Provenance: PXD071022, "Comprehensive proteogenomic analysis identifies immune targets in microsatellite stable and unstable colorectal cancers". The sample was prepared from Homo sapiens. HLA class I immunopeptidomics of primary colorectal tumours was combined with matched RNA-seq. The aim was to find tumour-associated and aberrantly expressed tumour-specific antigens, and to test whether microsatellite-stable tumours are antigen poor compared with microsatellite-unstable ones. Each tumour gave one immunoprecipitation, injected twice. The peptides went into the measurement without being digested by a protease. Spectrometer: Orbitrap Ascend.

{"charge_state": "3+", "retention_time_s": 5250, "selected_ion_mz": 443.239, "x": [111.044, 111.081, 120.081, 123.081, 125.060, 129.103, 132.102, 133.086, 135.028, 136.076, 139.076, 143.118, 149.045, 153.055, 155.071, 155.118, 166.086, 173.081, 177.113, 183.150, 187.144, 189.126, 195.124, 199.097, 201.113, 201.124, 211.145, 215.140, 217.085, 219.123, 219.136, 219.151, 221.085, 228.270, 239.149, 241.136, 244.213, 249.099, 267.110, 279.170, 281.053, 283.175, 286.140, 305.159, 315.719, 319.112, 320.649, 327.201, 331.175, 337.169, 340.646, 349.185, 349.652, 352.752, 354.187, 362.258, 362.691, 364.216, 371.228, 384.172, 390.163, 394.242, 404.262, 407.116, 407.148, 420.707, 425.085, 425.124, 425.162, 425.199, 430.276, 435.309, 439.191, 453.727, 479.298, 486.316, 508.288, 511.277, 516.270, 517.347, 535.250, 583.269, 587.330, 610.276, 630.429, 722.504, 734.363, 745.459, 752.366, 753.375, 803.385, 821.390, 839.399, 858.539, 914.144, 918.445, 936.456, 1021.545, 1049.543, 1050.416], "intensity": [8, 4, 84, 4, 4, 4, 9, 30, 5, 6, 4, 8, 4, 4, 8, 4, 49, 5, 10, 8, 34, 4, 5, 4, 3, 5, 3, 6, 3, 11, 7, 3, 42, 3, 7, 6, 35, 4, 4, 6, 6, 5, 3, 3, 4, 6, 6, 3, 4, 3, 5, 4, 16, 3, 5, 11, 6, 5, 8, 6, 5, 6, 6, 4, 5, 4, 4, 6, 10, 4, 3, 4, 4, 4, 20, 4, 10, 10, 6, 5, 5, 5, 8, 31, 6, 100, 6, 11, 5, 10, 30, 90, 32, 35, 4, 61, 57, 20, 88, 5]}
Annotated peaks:
m/z 166.086: y1
m/z 279.170: y2
m/z 267.110: b2
m/z 752.366: b6
m/z 839.399: b7
m/z 936.456: b8
m/z 1049.543: b9
m/z 249.099: b2-H2O
m/z 734.363: b6-H2O
m/z 821.390: b7-H2O
m/z 918.445: b8-H2O
m/z 516.270: b9-H2O++
m/z 1021.545: a9
m/z 120.081: Imm-F
Peptide call: EHERSISPLLF (very strong, 99%)
PTMs: none
Formula: C60H94N16O18
Theoretical neutral mass: 1326.6932 Da
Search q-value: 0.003
From protein: DNA polymerase kappa (POLK, Q9UBT6)
Protein positions: 243-253
Organism: Homo sapiens
Precursor neutral mass: 1326.695 Da
Order not fixed by the main ion series: E1-H2, E3-I6